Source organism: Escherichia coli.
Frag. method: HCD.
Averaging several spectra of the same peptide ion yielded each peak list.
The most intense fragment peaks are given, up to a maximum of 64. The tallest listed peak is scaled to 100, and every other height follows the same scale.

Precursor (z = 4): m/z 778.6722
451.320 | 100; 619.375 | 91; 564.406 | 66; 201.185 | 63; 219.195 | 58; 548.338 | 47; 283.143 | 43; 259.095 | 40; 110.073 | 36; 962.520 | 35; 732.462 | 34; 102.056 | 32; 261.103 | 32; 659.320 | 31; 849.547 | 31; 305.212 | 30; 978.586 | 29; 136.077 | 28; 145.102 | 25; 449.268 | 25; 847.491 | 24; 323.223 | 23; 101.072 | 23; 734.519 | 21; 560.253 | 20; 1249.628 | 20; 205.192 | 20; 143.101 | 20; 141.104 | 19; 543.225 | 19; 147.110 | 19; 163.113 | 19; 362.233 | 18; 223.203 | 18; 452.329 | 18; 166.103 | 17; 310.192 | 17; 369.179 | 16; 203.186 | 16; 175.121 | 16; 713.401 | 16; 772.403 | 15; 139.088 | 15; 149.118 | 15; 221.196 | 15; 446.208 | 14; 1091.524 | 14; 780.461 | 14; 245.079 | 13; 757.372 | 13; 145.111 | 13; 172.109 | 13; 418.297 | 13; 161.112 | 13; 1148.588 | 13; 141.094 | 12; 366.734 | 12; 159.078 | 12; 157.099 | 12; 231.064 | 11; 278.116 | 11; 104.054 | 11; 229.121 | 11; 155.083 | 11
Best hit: [iTRAQ8plex]-GSVAIDDEGTPGQYNVLIEN[Deamidated]GILK[iTRAQ8plex]
Confidence in the match: firm, 99%
Other contenders: nothing close
Formula: C123[13C]14H223N33[15N]2O46
Calculated mass: 3110.6597 Da
Bond coverage: 14 of 23
Protein match: Metalloprotease TldD (tldD, P0AGG8)
Location: 307-330
Taxon: Escherichia coli
Order not shown by the fragments: E8-G9, P11-I18, G21-I22
Peak identities: 101.072 imm(Q), 102.056 imm(E), 136.077 imm(Y), 283.143 int PGQ, 305.212 intact tag, 362.233 b1, 446.208 int PGQY, 449.268 b2, 451.320 y1, 452.329 y1 M+1, 548.338 b3, 560.253 int PGQYN, 564.406 y2, 619.375 b4, 659.320 int PGQYNV, 732.462 b5, 734.519 y4, 847.491 b6, 849.547 y5, 962.520 b7, 978.586 y6, 1148.588 b9, 1249.628 b10